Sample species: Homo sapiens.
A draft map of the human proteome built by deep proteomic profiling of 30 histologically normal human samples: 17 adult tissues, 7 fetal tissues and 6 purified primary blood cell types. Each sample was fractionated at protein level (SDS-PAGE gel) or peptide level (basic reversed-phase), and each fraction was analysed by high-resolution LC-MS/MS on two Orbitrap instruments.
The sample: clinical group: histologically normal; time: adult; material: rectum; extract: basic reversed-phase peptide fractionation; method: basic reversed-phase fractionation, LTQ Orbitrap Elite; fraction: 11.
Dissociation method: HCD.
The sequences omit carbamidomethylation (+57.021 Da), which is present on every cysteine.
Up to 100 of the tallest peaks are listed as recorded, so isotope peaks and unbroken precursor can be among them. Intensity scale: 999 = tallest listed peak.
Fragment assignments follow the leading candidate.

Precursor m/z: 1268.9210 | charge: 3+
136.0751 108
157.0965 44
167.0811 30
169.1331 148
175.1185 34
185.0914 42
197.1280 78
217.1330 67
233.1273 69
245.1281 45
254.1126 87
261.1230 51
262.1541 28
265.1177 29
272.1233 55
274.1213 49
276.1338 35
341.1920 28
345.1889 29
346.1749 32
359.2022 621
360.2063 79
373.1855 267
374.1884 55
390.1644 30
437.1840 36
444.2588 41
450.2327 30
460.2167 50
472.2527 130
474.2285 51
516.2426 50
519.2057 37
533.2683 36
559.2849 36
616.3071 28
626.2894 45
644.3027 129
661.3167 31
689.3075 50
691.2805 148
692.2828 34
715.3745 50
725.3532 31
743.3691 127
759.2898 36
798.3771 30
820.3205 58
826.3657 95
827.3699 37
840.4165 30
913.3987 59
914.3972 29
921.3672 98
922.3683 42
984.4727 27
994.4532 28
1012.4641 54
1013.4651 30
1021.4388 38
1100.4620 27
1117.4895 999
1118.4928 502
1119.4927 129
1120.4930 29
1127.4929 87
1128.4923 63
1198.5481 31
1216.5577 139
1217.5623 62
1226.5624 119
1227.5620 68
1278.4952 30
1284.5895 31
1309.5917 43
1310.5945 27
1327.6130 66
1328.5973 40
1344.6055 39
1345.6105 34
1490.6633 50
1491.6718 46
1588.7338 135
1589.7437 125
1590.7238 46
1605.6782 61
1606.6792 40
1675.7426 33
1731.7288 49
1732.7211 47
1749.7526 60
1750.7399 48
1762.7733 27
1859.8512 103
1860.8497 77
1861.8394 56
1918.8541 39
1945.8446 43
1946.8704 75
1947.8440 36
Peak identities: 175.1185 [y1 +R], 359.2022 [y3 +PS], 474.2285 [y4 +D], 691.2805 [y6 +GC], 820.3205 [y7 +E], 921.3672 [y8 +T], 1117.4895 [y10 +PV], 1216.5577 [y11 +V], 1344.6055 [y12 +Q], 1588.7338 [y14 +PF], 1859.8512 [y17 +PSS], 261.1230 [b2 +PY], 390.1644 [b3 +E], 519.2057 [b4 +E], 689.3075 [b6 +GL], 826.3657 [b7 +H], 913.3987 [b8 +S], 1012.4641 [b9 +V], 1127.4929 [b10 +D], 1226.5624 [b11 +V], 1327.6130 [b12 +T], 1490.6633 [b13 +Y], 1749.7526 [b16 +DGS], 341.1920 [y3-H2O], 1100.4620 [y10-NH3], 1198.5481 [y11-H2O], 994.4532 [b9-H2O], 1309.5917 [b12-H2O], 1731.7288 [b16-H2O], 233.1273 [a2], 661.3167 [a6], 798.3771 [a7], 984.4727 [a9], 157.0965 [internal-SP-CO], 167.0811 [internal-SP-H2O], 169.1331 [internal-PV-CO], 185.0914 [internal-SP], 197.1280 [internal-PV], 217.1330 [internal-PF-CO], 245.1281 [internal-PF], 254.1126 [internal-PSS-H2O], 265.1177 [internal-TY], 272.1233 [internal-PSS], 276.1338 [internal-FQ], 373.1855 [internal-PFQ], 460.2167 [internal-SPFQ], 472.2527 [internal-PFQV], 516.2426 [internal-PSSPF], 644.3027 [internal-PSSPFQ], 136.0751 [Y immonium], 360.2063 [y3 iso1], 374.1884 [internal-PFQ iso1], 692.2828 [y6 iso1], 827.3699 [b7 iso1], 914.3972 [b8 iso1], 922.3683 [y8 iso1], 1013.4651 [b9 iso1], 1118.4928 [y10 iso1], 1119.4927 [y10 iso2], 1120.4930 [y10 iso3], 1128.4923 [b10 iso1], 1217.5623 [y11 iso1], 1227.5620 [b11 iso1], 1310.5945 [b12-H2O iso1], 1345.6105 [y12 iso1], 1491.6718 [b13 iso1], 1589.7437 [y14 iso1], 1732.7211 [b16-H2O iso1], 1860.8497 [y17 iso1], 1861.8394 [y17 iso2]
Proposed peptide: PYEEGLHSVDVTYDGSPVPSSPFQVPVTEGCDPSR, 99%
Mods: only the fixed ones; Molecular formula: C166H246N42O59S; Calculated mass: 3803.7261 Da; Bond coverage: 23 of 34; Precursor neutral mass: 3803.741 Da; Order not shown by the fragments: P1-Y2, G5-L6, D14-S16, P17-V18, P19-S21, P22-F23, P26-V27, G30-C31, P33-S34